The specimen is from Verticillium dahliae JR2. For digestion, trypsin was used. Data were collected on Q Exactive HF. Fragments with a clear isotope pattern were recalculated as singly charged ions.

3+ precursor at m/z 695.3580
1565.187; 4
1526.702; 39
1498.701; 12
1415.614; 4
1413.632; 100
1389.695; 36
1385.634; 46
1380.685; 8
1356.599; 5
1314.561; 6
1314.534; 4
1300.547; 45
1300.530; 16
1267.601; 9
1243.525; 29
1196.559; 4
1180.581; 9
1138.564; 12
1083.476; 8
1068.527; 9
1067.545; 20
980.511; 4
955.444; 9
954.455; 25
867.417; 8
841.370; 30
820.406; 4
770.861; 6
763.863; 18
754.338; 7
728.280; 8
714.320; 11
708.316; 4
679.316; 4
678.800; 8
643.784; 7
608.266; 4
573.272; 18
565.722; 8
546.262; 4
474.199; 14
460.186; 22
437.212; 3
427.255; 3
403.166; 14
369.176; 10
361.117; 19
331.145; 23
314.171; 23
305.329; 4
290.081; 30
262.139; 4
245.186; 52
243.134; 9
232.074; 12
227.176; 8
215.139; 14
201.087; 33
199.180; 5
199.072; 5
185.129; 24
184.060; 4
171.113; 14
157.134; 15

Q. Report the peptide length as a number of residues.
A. 19 amino acid residues.

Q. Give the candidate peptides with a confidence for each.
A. VAC[+57.0215]ELSSTEGHELILAELL - 0.99

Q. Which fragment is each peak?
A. b(13) (1413.63); y(2) (245.19); a(13) (1385.63); b(12) (1300.55); int(LAE) (314.17); b(3) (331.15); b(4) (460.19); int(AC[+57.0215]E) (361.12); b(14) 2+ (763.86); b(5) (573.27); b(2) (171.11); int(AC[+57.0215]EL) (474.20); int(C[+57.0215]EL) (403.17); y(2)-H2O (227.18); b(15) 2+ (820.41); int(GHEL) (437.21); y(4)-H2O (427.26)

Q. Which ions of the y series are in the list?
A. y2.

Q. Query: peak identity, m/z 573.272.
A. The peak at m/z 573.272 belongs to b(5), i.e. the first 5 residues (VACEL), charge 1+.

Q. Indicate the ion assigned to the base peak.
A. mz=1413.632; ion=b(13); description=the first 13 residues (VACELSSTEGHEL), charge 1+

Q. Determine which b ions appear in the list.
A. b2, b3, b4, b5, b12, b13, b14 and b15.